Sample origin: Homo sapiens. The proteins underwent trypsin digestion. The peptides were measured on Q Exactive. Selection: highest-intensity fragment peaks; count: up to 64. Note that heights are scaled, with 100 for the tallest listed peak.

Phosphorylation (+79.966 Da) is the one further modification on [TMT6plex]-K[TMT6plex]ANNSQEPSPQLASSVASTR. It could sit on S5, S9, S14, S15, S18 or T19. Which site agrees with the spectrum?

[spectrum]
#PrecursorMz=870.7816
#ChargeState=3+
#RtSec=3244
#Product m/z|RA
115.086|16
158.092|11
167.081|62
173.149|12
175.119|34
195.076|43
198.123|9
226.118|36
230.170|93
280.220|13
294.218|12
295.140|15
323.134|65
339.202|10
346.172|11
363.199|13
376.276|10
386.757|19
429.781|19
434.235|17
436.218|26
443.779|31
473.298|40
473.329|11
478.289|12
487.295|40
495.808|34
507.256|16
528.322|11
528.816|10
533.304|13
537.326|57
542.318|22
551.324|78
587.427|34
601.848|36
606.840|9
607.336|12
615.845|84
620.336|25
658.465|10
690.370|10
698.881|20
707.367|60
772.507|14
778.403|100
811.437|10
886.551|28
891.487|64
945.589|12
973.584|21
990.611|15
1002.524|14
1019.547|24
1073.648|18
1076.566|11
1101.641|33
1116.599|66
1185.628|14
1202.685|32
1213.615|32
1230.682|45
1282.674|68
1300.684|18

Localized to S9: [TMT6plex]-K[TMT6plex]ANNSQEPS[Phospho]PQLASSVASTR. What is seen for b6^2+ at 551.324, b7^2+ at 615.845 and b7 at 1230.682 fits S9 and does not fit S5. The fragment evidence, y8 at 778.403, y9 at 891.487 and y11 at 1116.599, agrees with S9 but not with S14. Putting the modification on S9 matches y8 at 778.403, y9 at 891.487 and y11 at 1116.599; putting it on S15 does not.

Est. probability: 99%
Assignments: y1 175.119, y3 363.199, y4 434.235, y5 533.304, y6 620.336, y7 707.367, y8 778.403, y9 891.487, y10 1019.547, y11 1116.599, b1 587.427, b1^2+ 294.218, b2 658.465, b3 772.507, b3^2+ 386.757, b4 886.551, b4^2+ 443.779, b5 973.584, b5^2+ 487.295, b6 1101.641, b6^2+ 551.324, b7 1230.682, b7^2+ 615.845, y1-17 158.092, y3-17 346.172, y10-17 1002.524, y12-98 1185.628, y13-98 1282.674, b5-18^2+ 478.289, b6-18^2+ 542.318, b7-18^2+ 606.840, b7-17^2+ 607.336, b9-98^2+ 698.881, b11-98^2+ 811.437, a5 945.589, a6 1073.648, a7 1202.685, internal PQ-28 198.123, internal PQ 226.118, internal PQL 339.202, whole tag 230.170